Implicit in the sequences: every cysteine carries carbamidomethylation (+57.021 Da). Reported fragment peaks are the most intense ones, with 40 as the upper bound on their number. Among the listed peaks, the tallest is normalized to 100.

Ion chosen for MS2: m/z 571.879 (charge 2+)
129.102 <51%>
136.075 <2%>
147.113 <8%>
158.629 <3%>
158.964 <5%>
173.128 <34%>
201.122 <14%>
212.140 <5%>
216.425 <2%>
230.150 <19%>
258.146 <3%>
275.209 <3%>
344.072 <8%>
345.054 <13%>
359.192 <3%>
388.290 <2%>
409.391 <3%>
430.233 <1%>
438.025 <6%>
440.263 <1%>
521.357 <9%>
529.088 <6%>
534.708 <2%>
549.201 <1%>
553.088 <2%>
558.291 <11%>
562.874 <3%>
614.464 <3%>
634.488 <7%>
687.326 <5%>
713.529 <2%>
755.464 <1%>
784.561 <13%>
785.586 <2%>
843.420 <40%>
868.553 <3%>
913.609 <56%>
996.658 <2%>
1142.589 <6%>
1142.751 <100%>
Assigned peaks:
- y1 +K, 147.113
- y2 +K, 275.209
- y3 +L, 388.290
- y5 +LL, 614.464
- y6 +V, 713.529
- y7 +A, 784.561
- y8 +E, 913.609
- y9++ +K, 521.357
- b2 +TK, 230.150
- b3 +E, 359.192
- b4 +A, 430.233
- b7 +VLL, 755.464
- b8 +L, 868.553
- b9 +K, 996.658
- y1-H2O, 129.102
- b2-H2O, 212.140
- parent-H2O++, 562.874
- parent, 1142.751
Best candidate: TKEAVLLLKK
Match probability: 0.99
Formula: C53H99N13O14
Bonds covered: 8 of 9
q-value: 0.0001

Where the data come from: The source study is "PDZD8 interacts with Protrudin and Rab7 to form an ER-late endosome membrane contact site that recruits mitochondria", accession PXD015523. Sample origin: Homo sapiens. The study identifies interaction partners of the ER protein PDZD8 and of Protrudin (ZFYVE27) to characterise an ER–late endosome membrane contact site. Endogenous proteins were immunoprecipitated from crosslinked HCT116 cells with anti-PDZD8 or anti-Protrudin antibodies, or without antibody as control, in three biological replicates each, and analysed by label-free mass spectrometry. Protein cleavage by trypsin. The peptides were measured on Q Exactive Plus. Peaks come from MaxQuant's processed lists, in which most multiply charged fragments are given as 1+.